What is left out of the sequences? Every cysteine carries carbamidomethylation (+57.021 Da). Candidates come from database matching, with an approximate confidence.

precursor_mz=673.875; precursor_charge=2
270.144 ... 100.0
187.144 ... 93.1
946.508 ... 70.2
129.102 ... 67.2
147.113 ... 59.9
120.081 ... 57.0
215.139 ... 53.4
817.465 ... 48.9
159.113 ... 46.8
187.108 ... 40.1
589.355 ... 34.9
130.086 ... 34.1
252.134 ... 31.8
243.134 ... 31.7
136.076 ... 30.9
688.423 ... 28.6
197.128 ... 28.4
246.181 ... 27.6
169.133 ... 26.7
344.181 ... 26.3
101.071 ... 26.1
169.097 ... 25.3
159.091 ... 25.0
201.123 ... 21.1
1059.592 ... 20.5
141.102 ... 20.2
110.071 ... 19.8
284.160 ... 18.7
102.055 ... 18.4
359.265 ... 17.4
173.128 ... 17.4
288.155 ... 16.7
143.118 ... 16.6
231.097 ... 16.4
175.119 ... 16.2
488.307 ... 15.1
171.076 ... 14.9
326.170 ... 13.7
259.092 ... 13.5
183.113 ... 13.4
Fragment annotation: 102.055 [imm. E], 129.102 [y1-H2O], 130.086 [y1-NH3], 147.113 [y1], 159.113 [a2], 169.097 [b2-H2O], 173.128 [internal VT-CO], 183.113 [internal VT-H2O], 187.108 [b2], 187.144 [internal TL-CO], 197.128 [internal TL-H2O], 201.123 [internal VT], 215.139 [internal TL], 231.097 [internal TE], 243.134 [internal LE], 246.181 [y2], 259.092 [internal EE], 270.144 [b3-H2O], 288.155 [b3], 326.170 [internal TLE-H2O], 344.181 [internal TLE], 359.265 [y3], 488.307 [y4], 589.355 [y5], 688.423 [y6], 817.465 [y7], 946.508 [y8], 1059.592 [y9]
Best match: VSTLEEVTELVK (confidence 0.99)
Protein: Uncharacterized protein (VSAL_I1593, B6ELW0) | Residues: 68-79 | Protein's organism: Aliivibrio salmonicida | Observed mass: 1345.735 Da

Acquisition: Sample species: Aliivibrio salmonicida LFI1238. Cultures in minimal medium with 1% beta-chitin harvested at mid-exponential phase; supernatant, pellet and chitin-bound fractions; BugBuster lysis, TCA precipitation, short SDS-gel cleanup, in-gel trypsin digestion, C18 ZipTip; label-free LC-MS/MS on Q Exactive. Experimental condition: strain: LFI1238; medium: minimal medium with 1% beta-chitin as sole carbon source; time: mid-exponential phase. The digest was prepared with trypsin. Instrument: Q Exactive (fragmentation by HCD).